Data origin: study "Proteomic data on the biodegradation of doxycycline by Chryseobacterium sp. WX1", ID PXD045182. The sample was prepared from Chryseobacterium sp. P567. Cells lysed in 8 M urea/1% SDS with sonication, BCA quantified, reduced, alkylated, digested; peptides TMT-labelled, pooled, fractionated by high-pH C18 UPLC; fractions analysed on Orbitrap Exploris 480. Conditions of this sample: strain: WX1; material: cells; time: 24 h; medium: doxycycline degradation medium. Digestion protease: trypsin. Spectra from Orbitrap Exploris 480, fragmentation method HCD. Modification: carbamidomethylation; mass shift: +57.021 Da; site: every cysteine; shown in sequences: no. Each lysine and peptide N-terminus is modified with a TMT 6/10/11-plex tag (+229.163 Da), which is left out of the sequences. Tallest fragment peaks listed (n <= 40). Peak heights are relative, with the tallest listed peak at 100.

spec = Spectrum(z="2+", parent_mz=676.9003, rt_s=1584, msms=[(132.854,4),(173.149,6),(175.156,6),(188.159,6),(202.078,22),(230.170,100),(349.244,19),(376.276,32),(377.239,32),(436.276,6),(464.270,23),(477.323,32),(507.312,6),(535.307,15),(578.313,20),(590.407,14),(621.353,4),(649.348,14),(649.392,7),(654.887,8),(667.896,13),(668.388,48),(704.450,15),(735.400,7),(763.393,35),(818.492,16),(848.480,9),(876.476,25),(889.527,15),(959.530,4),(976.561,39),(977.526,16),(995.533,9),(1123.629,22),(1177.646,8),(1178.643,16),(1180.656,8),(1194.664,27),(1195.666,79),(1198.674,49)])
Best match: FSANNLTK
Probability correct: 99%
Calculated mass: 1351.7865 Da
Backbone bonds with an ion: 7 of 7
Specificity: one end was not made by the enzyme
Assignments: cleaved tag (230.17), a1 (349.24), y1 (376.28), b1 (377.24), a2 (436.28), b2 (464.27), y2 (477.32), a3 (507.31), b3 (535.31), y3 (590.41), a4 (621.35), b4 (649.35), prec-H2O 2+ (667.90), prec-NH3 2+ (668.39), y4 (704.45), a5 (735.40), b5 (763.39), y5 (818.49), a6 (848.48), b6 (876.48), y6 (889.53), y7 (976.56), b7 (977.53)